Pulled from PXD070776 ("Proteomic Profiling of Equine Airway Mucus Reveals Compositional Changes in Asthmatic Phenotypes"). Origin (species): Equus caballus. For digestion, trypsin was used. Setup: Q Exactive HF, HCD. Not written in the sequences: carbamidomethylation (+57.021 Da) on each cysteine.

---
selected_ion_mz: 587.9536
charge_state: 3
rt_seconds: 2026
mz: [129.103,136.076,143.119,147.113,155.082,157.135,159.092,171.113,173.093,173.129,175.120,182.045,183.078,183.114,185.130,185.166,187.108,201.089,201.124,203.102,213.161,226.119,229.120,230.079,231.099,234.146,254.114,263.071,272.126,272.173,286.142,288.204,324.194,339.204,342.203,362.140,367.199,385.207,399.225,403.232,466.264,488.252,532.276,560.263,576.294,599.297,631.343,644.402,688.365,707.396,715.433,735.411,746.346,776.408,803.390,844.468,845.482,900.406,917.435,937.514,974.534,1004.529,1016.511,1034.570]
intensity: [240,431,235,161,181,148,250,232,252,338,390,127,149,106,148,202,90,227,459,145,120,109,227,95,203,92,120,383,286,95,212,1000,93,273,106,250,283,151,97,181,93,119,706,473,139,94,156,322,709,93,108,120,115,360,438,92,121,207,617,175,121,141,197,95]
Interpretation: EAALVDM[+15.9949]VNDGVEDLR (almost certain)
Calculated monoisotopic mass: 1760.8251 Da
Precursor error: +7.9 ppm
Share of listed intensity explained: 57%
Source protein: Glutathione S-transferase (LOC100053249, F6VSN2)
Observed mass: 1760.839 Da
Residues whose order the peaks leave open: E1-A2, V5-M7
Matched peaks: 157.14 int AL-CO; 173.09 a2; 175.12 y1; 183.08 b2-H2O; 185.13 int AL; 185.17 int LV-CO; 201.09 b2; 201.12 int VE-CO; 213.16 int LV; 229.12 int VE; 230.08 int ND; 254.11 b3-H2O; 263.07 int DM[+15.9949]; 272.13 b3; 288.20 y2; 362.14 int VDM[+15.9949]; 367.20 b4-H2O; 385.21 b4; 403.23 y3; 466.26 b5-H2O; 532.28 y4; 631.34 y5; 688.37 y6; 746.35 b7; 803.39 y7; 900.41 y8-NH3; 917.44 y8; 1016.51 y9
Looks chimeric with: VADISLASWGR, 2+, precursor 587.82. Ions: 171.11 b2; 286.14 b3; 399.23 b4; 576.29 y5; 776.41 y7